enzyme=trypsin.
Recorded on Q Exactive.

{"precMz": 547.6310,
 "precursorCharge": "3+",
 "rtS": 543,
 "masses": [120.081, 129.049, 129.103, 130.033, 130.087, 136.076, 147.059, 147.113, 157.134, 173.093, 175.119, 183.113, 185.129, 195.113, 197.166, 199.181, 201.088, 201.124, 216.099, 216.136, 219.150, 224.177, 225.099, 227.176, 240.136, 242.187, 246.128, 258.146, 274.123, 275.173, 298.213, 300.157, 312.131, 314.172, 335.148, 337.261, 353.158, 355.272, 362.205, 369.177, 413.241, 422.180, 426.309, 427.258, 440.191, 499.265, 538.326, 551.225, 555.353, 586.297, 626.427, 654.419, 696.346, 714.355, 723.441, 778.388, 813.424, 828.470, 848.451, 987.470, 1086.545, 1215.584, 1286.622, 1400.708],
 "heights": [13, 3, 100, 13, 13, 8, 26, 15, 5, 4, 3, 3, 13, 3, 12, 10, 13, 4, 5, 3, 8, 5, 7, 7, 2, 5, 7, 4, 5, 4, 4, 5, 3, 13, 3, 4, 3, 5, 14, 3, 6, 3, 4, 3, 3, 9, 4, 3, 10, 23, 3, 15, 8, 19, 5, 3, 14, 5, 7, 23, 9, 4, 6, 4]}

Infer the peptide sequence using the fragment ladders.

The 3+ precursor at m/z 547.6310 corresponds to a neutral mass of 1639.871 Da.

We read the y series from the C-terminus, starting from water plus a proton (19.018):
y1 147.113: +128.095 = K
y2 275.173: +128.060 = Q
y3 362.205: +87.032 = S
y4 499.265: +137.060 = H
y5 586.297: +87.032 = S
y6 714.355: +128.058 = Q
y7 813.424: +99.069 = V
y(n) 987.470: +174.046 = maybe S + S
y(n) 1086.545: +99.075 = V
y(n) 1215.584: +129.039 = E
y(n) 1286.622: +71.038 = A
What is left from the last y ion to MH+: 354.26 = a gap, left open

The b ions, taken from the N-terminus, build up from a proton (1.007):
b2 242.187: +241.180 = a gap, perhaps K + L/I
b3 355.272: +113.085 = L/I
b4 426.309: +71.037 = A
b5 555.353: +129.044 = E
b6 654.419: +99.066 = V
b(n) 828.470: +174.051 = maybe S + S

Result: [241.180]LAEV[174.051]VQSHSQK, incomplete where a mass is shown. Leu and Ile weigh the same, so both are written L.

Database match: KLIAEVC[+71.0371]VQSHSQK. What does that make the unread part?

KL weighs 241.179, for the gap of 241.180.
C[+71.0371] weighs 174.046, for the gap of 174.051.
The whole peptide comes to 1639.872 Da, against 1639.871 measured.

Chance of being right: 90%
Peak assignments: {"147.113": "y_1", "275.173": "y_2", "362.205": "y_3", "499.265": "y_4", "586.297": "y_5", "714.355": "y_6", "813.424": "y_7", "987.470": "y_8", "1086.545": "y_9", "1215.584": "y_10", "1286.622": "y_11", "242.187": "b_2", "355.272": "b_3", "426.309": "b_4", "555.353": "b_5", "654.419": "b_6", "828.470": "b_7", "129.103": "y_1-H2O", "130.087": "y_1-NH3", "258.146": "y_2-NH3", "173.093": "y_3-NH3(2+)", "696.346": "y_6-H2O", "224.177": "b_2-H2O", "337.261": "b_3-H2O", "538.326": "b_5-NH3", "626.427": "a_6", "298.213": "int. LIA", "300.157": "int. AEV", "312.131": "int. SHS", "314.172": "int. IAE", "335.148": "int. QSH-H2O", "353.158": "int. QSH", "413.241": "int. IAEV", "427.258": "int. LIAE", "440.191": "int. QSHS"}